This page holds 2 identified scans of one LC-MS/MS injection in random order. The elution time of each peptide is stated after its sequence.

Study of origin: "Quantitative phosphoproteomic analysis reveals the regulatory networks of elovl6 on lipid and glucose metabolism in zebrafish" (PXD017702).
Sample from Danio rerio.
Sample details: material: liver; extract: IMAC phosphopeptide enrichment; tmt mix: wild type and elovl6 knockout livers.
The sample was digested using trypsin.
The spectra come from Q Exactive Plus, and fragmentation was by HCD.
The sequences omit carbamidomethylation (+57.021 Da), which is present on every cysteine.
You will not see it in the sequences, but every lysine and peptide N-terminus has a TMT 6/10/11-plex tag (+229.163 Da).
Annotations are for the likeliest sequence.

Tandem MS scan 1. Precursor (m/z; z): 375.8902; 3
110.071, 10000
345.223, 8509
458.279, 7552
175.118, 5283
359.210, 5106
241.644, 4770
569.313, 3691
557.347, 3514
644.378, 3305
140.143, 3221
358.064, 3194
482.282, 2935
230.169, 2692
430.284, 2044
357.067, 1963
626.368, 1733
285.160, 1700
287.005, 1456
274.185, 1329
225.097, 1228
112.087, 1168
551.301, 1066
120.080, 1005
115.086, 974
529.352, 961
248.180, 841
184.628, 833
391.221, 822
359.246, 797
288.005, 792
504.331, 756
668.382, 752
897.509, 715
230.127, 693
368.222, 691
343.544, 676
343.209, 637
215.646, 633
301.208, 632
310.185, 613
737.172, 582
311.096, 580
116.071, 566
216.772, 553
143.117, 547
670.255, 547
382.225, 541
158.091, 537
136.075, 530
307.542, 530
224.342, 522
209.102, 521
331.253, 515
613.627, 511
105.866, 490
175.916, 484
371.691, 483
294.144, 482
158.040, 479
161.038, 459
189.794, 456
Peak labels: 175.118 y1; 274.185 y2; 345.223 y3; 482.282 y4; 241.644 y4++; 569.313 y5; 285.160 y5++; 668.382 y6; 359.210 b1; 458.279 b2; 557.347 b3; 644.378 b4; 391.221 b5++; 158.091 y1-NH3; 551.301 y5-H2O; 626.368 b4-H2O; 430.284 a2; 529.352 a3; 209.102 int(HA); 225.097 int(SH); 110.071 immonium H; 112.087 immonium R-NH3; 230.169 whole tag
Putative peptide: EVVSHAVR, probability 99%
Elution time: 14.8 minutes

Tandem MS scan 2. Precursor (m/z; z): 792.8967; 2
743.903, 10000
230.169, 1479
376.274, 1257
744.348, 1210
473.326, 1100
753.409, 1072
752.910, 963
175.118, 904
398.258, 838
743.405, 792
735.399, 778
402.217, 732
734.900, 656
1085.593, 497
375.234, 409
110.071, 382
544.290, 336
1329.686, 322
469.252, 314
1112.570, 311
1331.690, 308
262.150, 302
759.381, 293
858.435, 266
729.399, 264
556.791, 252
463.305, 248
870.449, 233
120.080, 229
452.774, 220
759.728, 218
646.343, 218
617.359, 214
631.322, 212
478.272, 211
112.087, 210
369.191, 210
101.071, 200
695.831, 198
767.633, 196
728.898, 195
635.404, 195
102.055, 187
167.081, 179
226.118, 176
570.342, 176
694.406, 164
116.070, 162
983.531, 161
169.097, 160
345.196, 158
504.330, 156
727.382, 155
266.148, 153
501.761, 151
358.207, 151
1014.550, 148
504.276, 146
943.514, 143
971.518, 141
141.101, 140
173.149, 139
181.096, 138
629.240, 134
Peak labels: 175.118 y1; 262.150 y2; 375.234 y3; 504.276 y4; 617.359 y5; 402.217 b2; 544.290 b4; 631.322 b5; 358.207 y3-NH3; 743.405 y7-H3PO4; 943.514 y9-H3PO4; 1014.550 y10-H3PO4; 1085.593 y11-H3PO4; 870.449 b8-H3PO4; 983.531 b9-H3PO4; 1112.570 b10-H3PO4; 743.903 p-H3PO4++; 102.055 immonium E; 112.087 immonium R-NH3; 230.169 whole tag
Putative peptide: GDAASLGS[Phospho]LELSR, probability 99%
Elution time: 36.6 minutes